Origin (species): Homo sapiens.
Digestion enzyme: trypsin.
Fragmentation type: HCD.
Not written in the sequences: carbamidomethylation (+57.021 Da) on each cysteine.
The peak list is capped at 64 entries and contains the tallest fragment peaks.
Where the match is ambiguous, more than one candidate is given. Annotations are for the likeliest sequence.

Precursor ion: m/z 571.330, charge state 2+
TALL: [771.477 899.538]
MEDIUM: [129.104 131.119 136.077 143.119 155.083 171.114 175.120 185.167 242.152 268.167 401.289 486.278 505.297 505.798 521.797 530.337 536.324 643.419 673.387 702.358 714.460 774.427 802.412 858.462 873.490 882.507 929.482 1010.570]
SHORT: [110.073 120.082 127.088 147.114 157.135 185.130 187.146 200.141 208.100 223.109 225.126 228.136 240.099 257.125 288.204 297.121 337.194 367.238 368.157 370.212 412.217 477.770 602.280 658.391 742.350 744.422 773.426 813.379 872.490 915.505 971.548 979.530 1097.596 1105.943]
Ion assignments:
- 175.12: y1
- 225.13: b2-NH3
- 242.15: b2
- 257.13: int. QGA
- 288.20: y2
- 370.21: b3
- 401.29: y3
- 505.30: y9-H2O²⁺
- 505.80: y9-H2O²⁺ isotope
- 530.34: y4
- 643.42: y5
- 714.46: y6
- 771.48: y7
- 882.51: y8-NH3
- 899.54: y8
- 1010.57: y9-NH3
Proposed peptide: IQQGALELLR picked at isotope +1
Confidence: 0.90
Other candidates: nothing close
Molecular formula: C50H89N15O15
Monoisotopic mass: 1139.6663 Da
Backbone bonds with an ion: 8 of 9
Measured neutral mass: 1140.645 Da (M+1 peak)
Stretches of unproven order: I1-Q2